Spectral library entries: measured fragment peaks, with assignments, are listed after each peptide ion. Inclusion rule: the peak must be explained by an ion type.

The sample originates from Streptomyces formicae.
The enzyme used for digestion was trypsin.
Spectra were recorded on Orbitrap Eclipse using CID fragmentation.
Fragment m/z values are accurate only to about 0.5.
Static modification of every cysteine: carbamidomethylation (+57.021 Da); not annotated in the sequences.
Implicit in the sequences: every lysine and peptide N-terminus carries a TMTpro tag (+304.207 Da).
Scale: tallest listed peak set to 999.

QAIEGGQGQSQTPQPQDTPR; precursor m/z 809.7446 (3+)
272.12 = 105 <y2>
373.12 = 121 <y3>
469.66 = 224 <y8(2+)>
488.23 = 76 <y4>
504.23 = 59 <b2>
520.13 = 58 <y9(2+)>
587.29 = 62 <b9(2+)>
617.39 = 133 <b3>
630.78 = 89 <b10(2+)>
713.41 = 793 <y6>
714.38 = 344 <y6+i>
736.41 = 82 <b12-18(2+)>
745.83 = 999 <b12(2+)>
848.88 = 168 <b14-18(2+)>
857.90 = 65 <b14(2+)>
921.58 = 68 <y8-17>
938.41 = 564 <y8>
988.40 = 76 <b7>
1039.46 = 270 <y9>
1045.53 = 65 <b8>
1078.96 = 375 <b18(2+)>
1167.51 = 60 <y10>
1173.56 = 145 <b9>
1174.56 = 90 <b9+i>
1489.77 = 236 <b12>
1490.76 = 179 <b12+i>
Reliability: 99%

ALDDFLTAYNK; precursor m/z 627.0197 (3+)
451.26 = 333 <y1>
452.27 = 81 <y1+i>
531.78 = 178 <b7-18(2+)>
541.24 = 247 <b7(2+)>
548.39 = 285 <y2-17>
549.34 = 85 <y2-17+i>
565.36 = 587 <y2>
566.38 = 244 <y2+i>
567.30 = 999 <b8-18(2+)>
576.27 = 191 <b8(2+) or a3>
657.80 = 324 <b9(2+)>
711.39 = 139 <y3-17>
712.31 = 66 <y3-17+i>
728.42 = 387 <y3>
729.40 = 215 <y3+i>
799.51 = 55 <y4>
866.47 = 71 <b5>
867.50 = 37 <b5+i>
979.55 = 103 <b6>
980.48 = 64 <b6+i>
1080.53 = 28 <b7>
1151.55 = 50 <b8>
1152.62 = 45 <b8+i>
Reliability: 99%

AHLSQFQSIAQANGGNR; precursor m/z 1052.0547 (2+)
376.32 = 192 <b1>
403.21 = 54 <y4>
485.37 = 83 <a2>
513.35 = 280 <b2>
517.28 = 71 <y5>
588.32 = 179 <y6>
598.45 = 94 <a3>
626.45 = 260 <b3>
699.38 = 62 <y7-17>
713.48 = 107 <b4>
716.40 = 153 <y7>
770.34 = 61 <y8-17>
787.38 = 449 <y8>
841.55 = 197 <b5>
864.38 = 102 <y16(2+)>
900.53 = 125 <y9>
960.56 = 61 <a6>
987.57 = 364 <y10>
988.56 = 281 <b6>
1043.01 = 66 <parent-18(2+)>
1098.59 = 93 <y11-17 or b7-18>
1115.57 = 202 <y11>
1116.61 = 396 <b7>
1185.67 = 138 <b8-18>
1203.65 = 114 <b8>
1262.71 = 368 <y12>
1263.55 = 58 <y12+i>
1298.73 = 290 <b9-18>
1316.80 = 306 <b9>
1373.72 = 55 <y13-17>
1387.81 = 291 <b10>
1390.72 = 239 <y13>
1460.72 = 102 <y14-17>
1477.77 = 999 <y14>
1478.77 = 203 <y14+i>
1515.84 = 268 <b11>
1573.75 = 57 <y15-17>
1586.91 = 143 <b12>
1590.87 = 485 <y15>
1592.01 = 63 <y15+i>
1700.96 = 119 <b13>
1710.86 = 113 <y16-17>
1727.87 = 415 <y16>
1728.95 = 99 <y16+i>
1928.94 = 108 <b16>
Reliability: 99%

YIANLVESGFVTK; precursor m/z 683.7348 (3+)
451.31 = 718 <y1>
452.26 = 70 <y1+i>
489.84 = 191 <b6(2+)>
552.35 = 999 <y2>
554.31 = 203 <b7(2+)>
597.81 = 54 <b8(2+)>
617.34 = 392 <b9-18(2+)>
626.36 = 131 <b9(2+)>
651.45 = 260 <y3>
740.46 = 26 <b11-18(2+)>
749.36 = 966 <b11(2+)>
766.49 = 32 <b4>
798.62 = 103 <y4>
799.45 = 45 <y4+i>
799.95 = 742 <b12(2+)>
855.55 = 43 <y5>
879.53 = 52 <b5>
880.46 = 17 <b5+i>
942.61 = 22 <y6>
978.64 = 107 <b6>
979.47 = 24 <b6+i>
1107.63 = 53 <b7>
1108.63 = 21 <b7+i>
1251.73 = 35 <b9>
Reliability: 99%